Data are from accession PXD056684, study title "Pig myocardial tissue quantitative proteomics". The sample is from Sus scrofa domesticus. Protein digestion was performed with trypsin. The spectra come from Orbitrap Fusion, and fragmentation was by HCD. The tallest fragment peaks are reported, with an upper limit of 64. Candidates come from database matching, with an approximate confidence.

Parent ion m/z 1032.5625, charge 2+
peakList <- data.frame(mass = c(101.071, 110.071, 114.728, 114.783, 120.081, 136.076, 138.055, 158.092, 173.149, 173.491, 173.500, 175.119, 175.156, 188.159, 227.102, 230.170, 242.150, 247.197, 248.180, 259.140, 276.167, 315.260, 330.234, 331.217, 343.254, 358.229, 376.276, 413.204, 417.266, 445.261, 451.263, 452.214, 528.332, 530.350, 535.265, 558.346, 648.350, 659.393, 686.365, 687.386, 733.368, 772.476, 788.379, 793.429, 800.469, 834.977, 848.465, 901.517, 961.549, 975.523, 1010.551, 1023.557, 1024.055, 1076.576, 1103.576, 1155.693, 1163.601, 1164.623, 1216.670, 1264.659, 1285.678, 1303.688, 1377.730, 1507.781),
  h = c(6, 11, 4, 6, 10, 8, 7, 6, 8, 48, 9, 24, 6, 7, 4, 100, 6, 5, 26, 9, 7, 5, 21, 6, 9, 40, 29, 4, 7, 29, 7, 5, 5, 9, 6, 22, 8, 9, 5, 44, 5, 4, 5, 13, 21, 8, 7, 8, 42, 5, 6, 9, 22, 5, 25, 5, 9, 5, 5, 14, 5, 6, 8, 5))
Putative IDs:
#1 (tmt)-QSLELTSDLSILQMTR - 99%
Elemental formula: C85[13C]4H155N22[15N]O30S
Error: -1.5 ppm
Matched intensity: 65%
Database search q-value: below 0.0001
Neutral mass: 2063.110 Da
Identified fragments: y1 (175.119), y2 (276.167), y4 (535.265), y5 (648.350), y7 (848.465), y8 (961.549), y9 (1076.576), y10 (1163.601), y11 (1264.659), y12 (1377.730), b1 (358.229), b2 (445.261), b3 (558.346), b4 (687.386), b5 (800.469), b6 (901.517), b8 (1103.576), b9 (1216.670), b10 (1303.688), y1-NH3 (158.092), y2-NH3 (259.140), b10-H2O (1285.678), a1 (330.234), a2 (417.266), a3 (530.350), a4 (659.393), a5 (772.476), precursor-H2O²⁺ (1023.557), precursor-NH3²⁺ (1024.055), internal LQ (242.150), immonium Q (101.071), whole tag (230.170)